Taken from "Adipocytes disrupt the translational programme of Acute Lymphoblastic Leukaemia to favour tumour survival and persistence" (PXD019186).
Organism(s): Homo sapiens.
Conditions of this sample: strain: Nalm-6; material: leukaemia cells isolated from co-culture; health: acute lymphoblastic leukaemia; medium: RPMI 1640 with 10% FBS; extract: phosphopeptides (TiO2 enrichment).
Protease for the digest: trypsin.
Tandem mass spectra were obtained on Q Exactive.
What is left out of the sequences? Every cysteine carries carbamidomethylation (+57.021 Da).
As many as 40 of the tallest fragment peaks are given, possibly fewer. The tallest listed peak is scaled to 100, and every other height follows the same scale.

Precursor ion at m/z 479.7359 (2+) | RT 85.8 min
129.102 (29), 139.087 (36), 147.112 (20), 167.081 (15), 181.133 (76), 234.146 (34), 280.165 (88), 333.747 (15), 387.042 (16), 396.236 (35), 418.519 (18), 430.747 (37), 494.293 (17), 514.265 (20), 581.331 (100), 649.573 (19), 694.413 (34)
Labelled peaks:
y1-H2O: 129.102
y1: 147.112
b2-H3PO4: 167.081
y2: 234.146
b3-H3PO4: 280.165
y7 2+: 396.236
precursor-H3PO4 2+: 430.747
y4: 494.293
b5-H3PO4: 514.265
y5: 581.331
y6: 694.413
Assignment: S[Phospho]PISFLSK
Confidence: 0.99
Modified residues: phosphorylation on S1 | Elemental formula: C41H68N9O15P | Calculated mass: 957.4572 Da | Explained intensity: 70% | Backbone bonds with an ion: 6 of 7 | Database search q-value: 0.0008 | Protein: [F-actin]-monooxygenase MICAL3 (MICAL3, Q7RTP6) | Organism: Homo sapiens | Neutral mass: 957.457 Da